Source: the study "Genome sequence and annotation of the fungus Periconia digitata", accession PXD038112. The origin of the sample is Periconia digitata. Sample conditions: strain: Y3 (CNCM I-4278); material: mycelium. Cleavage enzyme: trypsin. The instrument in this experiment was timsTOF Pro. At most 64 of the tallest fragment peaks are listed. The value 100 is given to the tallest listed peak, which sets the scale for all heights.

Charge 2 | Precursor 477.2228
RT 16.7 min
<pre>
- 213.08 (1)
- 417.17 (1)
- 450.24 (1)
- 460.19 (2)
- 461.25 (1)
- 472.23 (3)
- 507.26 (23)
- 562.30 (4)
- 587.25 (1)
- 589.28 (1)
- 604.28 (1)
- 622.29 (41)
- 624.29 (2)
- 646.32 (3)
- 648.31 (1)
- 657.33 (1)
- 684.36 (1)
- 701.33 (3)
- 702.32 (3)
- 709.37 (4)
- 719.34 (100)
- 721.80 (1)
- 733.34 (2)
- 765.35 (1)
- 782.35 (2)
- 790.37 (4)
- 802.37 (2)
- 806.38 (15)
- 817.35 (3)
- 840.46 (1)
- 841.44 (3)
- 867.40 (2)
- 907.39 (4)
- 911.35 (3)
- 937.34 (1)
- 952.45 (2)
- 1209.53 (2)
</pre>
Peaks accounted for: 450.24 [y3+]; 507.26 [y4+]; 622.29 [y5+]; 719.34 [y6+]; 806.38 [y7+]; 604.28 [y5-H2O+]; 701.33 [y6-H2O+]; 702.32 [y6-NH3+]; 213.08 [internal PD]; 417.17 [internal PDGF]
Proposed peptide: FSPDGFQR
Estimated confidence: 99%
Modifications: none; Monoisotopic mass: 952.4403 Da; Intensity explained: 77%; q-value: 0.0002; Organism: Periconia digitata; Observed mass: 952.431 Da